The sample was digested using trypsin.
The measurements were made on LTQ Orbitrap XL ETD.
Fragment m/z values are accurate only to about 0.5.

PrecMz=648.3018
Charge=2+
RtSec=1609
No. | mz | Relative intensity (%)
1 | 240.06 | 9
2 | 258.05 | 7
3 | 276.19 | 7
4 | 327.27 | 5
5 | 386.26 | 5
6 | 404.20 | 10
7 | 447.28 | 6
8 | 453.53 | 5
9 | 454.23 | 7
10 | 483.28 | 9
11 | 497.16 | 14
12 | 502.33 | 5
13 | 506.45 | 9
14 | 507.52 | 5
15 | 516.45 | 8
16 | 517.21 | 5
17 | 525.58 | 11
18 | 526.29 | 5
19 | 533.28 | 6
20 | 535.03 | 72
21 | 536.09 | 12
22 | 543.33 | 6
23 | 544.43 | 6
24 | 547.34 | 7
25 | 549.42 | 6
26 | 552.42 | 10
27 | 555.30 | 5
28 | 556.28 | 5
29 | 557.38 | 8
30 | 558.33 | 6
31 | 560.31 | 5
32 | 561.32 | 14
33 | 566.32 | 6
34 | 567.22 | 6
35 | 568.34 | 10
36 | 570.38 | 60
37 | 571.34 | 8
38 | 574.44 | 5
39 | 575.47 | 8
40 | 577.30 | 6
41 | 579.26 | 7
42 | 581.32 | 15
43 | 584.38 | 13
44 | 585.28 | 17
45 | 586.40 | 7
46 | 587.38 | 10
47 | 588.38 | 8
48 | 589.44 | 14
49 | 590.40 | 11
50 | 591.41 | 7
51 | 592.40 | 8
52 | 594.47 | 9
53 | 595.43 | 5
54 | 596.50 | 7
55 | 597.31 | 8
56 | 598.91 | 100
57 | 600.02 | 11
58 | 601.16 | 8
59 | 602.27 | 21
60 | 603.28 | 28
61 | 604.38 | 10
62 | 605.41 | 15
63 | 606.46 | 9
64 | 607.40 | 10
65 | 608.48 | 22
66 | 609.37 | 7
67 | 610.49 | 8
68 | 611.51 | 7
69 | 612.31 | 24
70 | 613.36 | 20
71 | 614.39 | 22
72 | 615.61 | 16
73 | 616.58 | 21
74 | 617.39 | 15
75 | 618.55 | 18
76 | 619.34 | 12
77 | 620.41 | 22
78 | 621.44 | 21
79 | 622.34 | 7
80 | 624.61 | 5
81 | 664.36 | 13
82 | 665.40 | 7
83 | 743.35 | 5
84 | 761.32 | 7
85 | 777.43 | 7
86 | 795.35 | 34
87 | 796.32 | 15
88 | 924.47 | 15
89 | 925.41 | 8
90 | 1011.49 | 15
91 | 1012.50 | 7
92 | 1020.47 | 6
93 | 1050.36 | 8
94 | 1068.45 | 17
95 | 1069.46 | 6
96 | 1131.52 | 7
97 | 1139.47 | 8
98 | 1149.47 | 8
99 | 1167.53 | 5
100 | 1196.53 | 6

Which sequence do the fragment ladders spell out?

For the precursor at m/z 648.3018 in charge state 2+, the neutral mass is 1294.589 Da.

In the y series, reading runs from the C-terminus and begins at water plus a proton (19.018):
y2 276.19: +257.17 = a gap consistent with A + W, or C(+57.02) + P, or E + K/Q, or R + T
y3 404.20: +128.01 = K/Q
y5 664.36: +260.16 = a gap consistent with E + M, or F + L/I, or L/I + M(+15.99), or P + Y
y6 795.35: +130.99 = M
y7 924.47: +129.12 = E
y8 1011.49: +87.02 = S
y9 1068.45: +56.96 = G
y10 1139.47: +71.02 = A
y11 1196.53: +57.06 = G
Spacing between the final y ion and MH+: 99.07 = V

From the N-terminus, the b series, with one proton (1.007) as its origin:
b 761.32: +760.31 = a gap, left open
b 1020.47: +259.15 = a gap consistent with C(+57.02) + V, or K/Q + M
b 1149.47: +129.00 = E
Last b ion to MH+ minus water: 128.12 = K/Q

Across the two ladders, b 761.32 to the complement of y 664.36: 129.08 = E
Across the two ladders, b 761.32 to the complement of y 404.20: 131.08 = M

This spectrum was matched to VGAGSEMEMKEK, which has a computed mass of 1294.590 Da. The ladders do not distinguish K from Q.

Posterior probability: 99%
Fragment matches: 598.91 [y11++]; 535.03 [y4 or y9++]; 570.38 [y10++]; 795.35 [y6]; 614.39 [b7-H2O]; 1068.45 [y9]; 1011.49 [y8]; 924.47 [y7]; 796.32 [y6 iso1]; 664.36 [y5]; 404.20 [y3]; 483.28 [b6-H2O]; 506.45 [y8++]; 925.41 [y7 iso1]; 1149.47 [b11]; 1050.36 [y9-H2O]; 1139.47 [y10]; 665.40 [y5 iso1]; 258.05 [y2-H2O]; 1131.52 [b11-H2O]; 761.32 [b8]; 276.19 [y2]; 1012.50 [y8 iso1]; 777.43 [y6-H2O]; 1020.47 [b10]; 1196.53 [y11]; 1069.46 [y9 iso1]; 743.35 [b8-H2O]; 386.26 [y3-H2O]